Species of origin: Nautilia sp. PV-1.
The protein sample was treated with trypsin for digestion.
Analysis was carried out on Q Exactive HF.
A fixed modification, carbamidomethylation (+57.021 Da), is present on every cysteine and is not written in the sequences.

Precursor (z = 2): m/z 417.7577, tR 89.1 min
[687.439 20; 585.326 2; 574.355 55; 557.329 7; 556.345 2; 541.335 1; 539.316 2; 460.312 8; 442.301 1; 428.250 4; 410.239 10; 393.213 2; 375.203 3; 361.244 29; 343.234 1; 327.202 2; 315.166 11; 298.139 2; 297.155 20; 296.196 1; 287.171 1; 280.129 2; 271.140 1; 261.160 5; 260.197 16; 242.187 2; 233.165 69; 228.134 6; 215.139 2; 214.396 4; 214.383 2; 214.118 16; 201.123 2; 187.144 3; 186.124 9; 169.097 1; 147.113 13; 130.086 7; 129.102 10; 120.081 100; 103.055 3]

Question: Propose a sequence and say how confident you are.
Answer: FINVTLK (confidence 99%)

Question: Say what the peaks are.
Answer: imm(F) (120.081) | y1-H2O (129.102) | y1-NH3 (130.086) | y1 (147.113) | internal-NV-CO (186.124) | internal-TL-CO (187.144) | internal-VT (201.123) | internal-NV (214.118) | internal-TL (215.139) | internal-IN (228.134) | a2 (233.165) | y2-H2O (242.187) | y2 (260.197) | b2 (261.160) | internal-NVT-H2O (297.155) | internal-NVT (315.166) | internal-INV (327.202) | y3-H2O (343.234) | y3 (361.244) | b3 (375.203) | internal-INVT (428.250) | y4-H2O (442.301) | y4 (460.312) | y5-H2O (556.345) | y5-NH3 (557.329) | y5 (574.355) | y6 (687.439)

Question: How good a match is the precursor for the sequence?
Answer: The expected m/z is 417.7578, making the error -0.3 ppm.

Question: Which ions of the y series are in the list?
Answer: y1, y2, y3, y4, y5 and y6.

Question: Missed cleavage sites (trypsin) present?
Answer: Zero.